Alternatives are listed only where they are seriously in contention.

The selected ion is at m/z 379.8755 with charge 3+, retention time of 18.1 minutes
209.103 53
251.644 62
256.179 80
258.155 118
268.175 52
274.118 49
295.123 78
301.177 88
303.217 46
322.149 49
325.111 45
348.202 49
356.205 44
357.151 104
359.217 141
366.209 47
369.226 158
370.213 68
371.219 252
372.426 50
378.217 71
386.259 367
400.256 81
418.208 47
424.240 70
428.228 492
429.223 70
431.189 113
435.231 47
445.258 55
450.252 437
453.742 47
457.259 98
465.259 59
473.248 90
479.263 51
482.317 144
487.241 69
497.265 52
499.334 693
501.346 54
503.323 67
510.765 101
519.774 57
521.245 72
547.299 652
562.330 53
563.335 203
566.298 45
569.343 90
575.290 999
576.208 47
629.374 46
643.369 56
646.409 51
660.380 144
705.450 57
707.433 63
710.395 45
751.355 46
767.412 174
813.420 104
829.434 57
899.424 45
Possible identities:
* VRN[Deamidated]GFLM[Oxidation]RK, confident, 98%
Calculated mass: 1136.6124 Da
Mass error: -6.8 ppm
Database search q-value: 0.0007
Species: Homo sapiens
Measured neutral mass: 1136.605 Da
Order not shown by the fragments: R8-K9
Marked peaks: 256.179 (b2); 303.217 (y2); 418.208 (b7²⁺); 428.228 (b4); 450.252 (y3); 499.334 (y4-CH4SO); 519.774 (y8²⁺); 547.299 (a5); 563.335 (y4); 575.290 (b5); 710.395 (y5); 767.412 (y6)

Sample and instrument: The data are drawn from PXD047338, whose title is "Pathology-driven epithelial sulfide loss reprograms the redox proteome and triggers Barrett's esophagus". Sample: Homo sapiens. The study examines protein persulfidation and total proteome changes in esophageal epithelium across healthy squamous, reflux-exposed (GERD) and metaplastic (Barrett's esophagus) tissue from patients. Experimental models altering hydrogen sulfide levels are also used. The sample: material: esophageal biopsy. The protein sample was treated with trypsin for digestion. The instrument in this experiment was timsTOF Pro 2.